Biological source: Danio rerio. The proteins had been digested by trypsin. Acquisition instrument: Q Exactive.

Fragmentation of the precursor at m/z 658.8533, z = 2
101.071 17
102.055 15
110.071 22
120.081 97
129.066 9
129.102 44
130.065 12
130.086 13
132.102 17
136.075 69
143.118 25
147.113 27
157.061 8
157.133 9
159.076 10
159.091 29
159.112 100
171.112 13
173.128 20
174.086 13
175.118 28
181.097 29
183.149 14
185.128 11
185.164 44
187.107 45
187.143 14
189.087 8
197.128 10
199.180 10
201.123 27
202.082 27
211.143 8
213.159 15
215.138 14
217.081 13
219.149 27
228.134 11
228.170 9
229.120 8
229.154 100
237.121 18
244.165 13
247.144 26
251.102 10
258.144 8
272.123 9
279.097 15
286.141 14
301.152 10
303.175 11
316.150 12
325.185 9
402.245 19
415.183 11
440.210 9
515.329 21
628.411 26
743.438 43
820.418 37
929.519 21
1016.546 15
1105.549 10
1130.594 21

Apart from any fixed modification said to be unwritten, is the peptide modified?
Modifications to report: none.

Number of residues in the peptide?
Number of residues: 11.

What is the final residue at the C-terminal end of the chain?
Arginine, symbol R.

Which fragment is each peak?
imm Q 101.07, imm W 159.09, a2 159.11, y1 175.12, b2 187.11, b3 301.15, y2 303.18, y3 402.25, y4 515.33, y5 628.41, y6 743.44, y7 929.52, y8 1016.55, y9 1130.59

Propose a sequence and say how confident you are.
SVNSWDIIVQR
Confidence: near certain

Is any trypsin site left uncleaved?
Zero.

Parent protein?
Eukaryotic translation initiation factor 3 subunit D (eif3d, Q6TH15), residues 264 to 274.

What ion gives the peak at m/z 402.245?
m/z: 402.245 | Ion: y3 | Description: the last 3 residues (VQR), charge 1+

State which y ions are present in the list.
y1, y2, y3, y4, y5, y6, y7, y8 and y9.